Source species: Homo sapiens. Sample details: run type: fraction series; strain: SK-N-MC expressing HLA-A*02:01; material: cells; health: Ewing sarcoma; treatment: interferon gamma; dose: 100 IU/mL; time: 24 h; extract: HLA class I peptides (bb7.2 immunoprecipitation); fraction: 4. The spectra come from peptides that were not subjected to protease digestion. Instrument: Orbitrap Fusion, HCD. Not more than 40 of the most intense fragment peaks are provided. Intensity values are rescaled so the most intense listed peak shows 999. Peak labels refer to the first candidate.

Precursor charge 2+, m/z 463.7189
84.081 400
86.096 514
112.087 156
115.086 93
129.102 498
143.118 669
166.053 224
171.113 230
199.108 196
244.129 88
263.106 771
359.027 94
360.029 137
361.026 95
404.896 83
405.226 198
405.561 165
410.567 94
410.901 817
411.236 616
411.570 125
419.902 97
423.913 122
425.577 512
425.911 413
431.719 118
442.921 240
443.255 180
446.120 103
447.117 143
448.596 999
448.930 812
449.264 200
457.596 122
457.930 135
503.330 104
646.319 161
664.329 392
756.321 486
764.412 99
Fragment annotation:
mz,ion
263.106,y2
143.118,a2
86.096,imm(L/I)
756.321,y6
84.081,imm(K-NH3)
664.329,b6
171.113,b2
166.053,y1
199.108,b4-NH3++
646.319,b6-H2O
431.719,precursor-CH4SO++
Ranking:
* GLDKSYPM[+15.9949]: strong
Mods: oxidation on M8
Molecular formula: C40H63N9O14S
Monoisotopic mass: 925.4215 Da
Precursor mass error: +1.9 ppm
Explained intensity: 36%
Backbone bonds with an ion: 3 of 7
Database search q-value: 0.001
Protein: Tensin-1 (TNS1, Q9HBL0)
Precursor neutral mass: 925.423 Da
Order not fixed by the main ion series: G1-L2, D3-Y6